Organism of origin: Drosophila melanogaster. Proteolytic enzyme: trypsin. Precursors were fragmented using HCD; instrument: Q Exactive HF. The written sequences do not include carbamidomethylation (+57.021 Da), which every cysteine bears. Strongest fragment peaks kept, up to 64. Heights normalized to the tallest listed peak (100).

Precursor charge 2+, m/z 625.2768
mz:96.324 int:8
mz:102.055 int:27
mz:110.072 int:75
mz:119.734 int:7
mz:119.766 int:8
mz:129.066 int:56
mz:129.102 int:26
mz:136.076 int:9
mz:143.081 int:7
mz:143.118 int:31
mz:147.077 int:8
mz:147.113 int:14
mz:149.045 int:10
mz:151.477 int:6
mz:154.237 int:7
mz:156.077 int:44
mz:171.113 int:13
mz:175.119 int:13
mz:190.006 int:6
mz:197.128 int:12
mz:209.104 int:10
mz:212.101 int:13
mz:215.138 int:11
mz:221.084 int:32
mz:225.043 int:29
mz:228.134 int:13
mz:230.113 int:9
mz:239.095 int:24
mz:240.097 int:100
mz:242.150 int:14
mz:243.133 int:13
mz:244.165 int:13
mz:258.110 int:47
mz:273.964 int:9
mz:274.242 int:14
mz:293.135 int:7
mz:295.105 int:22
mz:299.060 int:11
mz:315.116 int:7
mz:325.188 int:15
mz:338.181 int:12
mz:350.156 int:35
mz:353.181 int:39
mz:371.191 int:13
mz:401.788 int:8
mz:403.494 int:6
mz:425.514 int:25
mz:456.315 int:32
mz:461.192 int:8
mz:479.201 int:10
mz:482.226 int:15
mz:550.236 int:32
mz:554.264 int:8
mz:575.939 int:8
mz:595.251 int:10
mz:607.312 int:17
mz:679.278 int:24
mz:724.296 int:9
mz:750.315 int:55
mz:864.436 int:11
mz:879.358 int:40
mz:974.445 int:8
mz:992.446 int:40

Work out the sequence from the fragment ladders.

Neutral mass 1248.539 Da (precursor m/z 625.2768, 2+).

y ladder as read from the C-terminus, with water plus a proton (19.018) as the base:
y1 156.077: +137.059 = H
y2 293.135: +137.058 = H
y3 350.156: +57.021 = G
y4 479.201: +129.045 = a mass that would fit E
y5 550.236: +71.035 = A
y6 679.278: +129.042 = E
y7 750.315: +71.037 = A
y8 879.358: +129.043 = E
y9 992.446: +113.088 = L/I
From: last y ion; to: whole peptide (MH+); difference: 257.10 = tentatively A + W, or C(+57.02) + P, or E + Q, order unknown

In the b series, reading runs from the N-terminus and begins at a proton (1.007):
b2 258.110: +257.103 = tentatively A + W, or C(+57.02) + P, or E + Q, order unknown
b3 371.191: +113.081 = L/I

So far the sequence reads [257.103 Da]LEAEA[129.045 Da]GHH, with masses in place of the unread parts. Read L as L or I.

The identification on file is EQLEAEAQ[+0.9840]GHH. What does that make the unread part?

257.103 = EQ (calculated 257.101)
129.045 = Q[+0.9840] (calculated 129.043)
The peptide's calculated mass is 1248.537 Da.

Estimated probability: 90%
Peak annotations:
- 102.06: a1
- 110.07: imm. H
- 156.08: y1
- 215.14: int LE-CO
- 230.11: a2
- 240.10: b2-H2O
- 242.15: int QL
- 243.13: int LE
- 258.11: b2
- 293.14: y2
- 350.16: y3
- 353.18: b3-H2O
- 371.19: b3
- 461.19: y4-H2O
- 479.20: y4
- 482.23: b4-H2O
- 550.24: y5
- 679.28: y6
- 750.32: y7
- 879.36: y8
- 974.45: y9-H2O
- 992.45: y9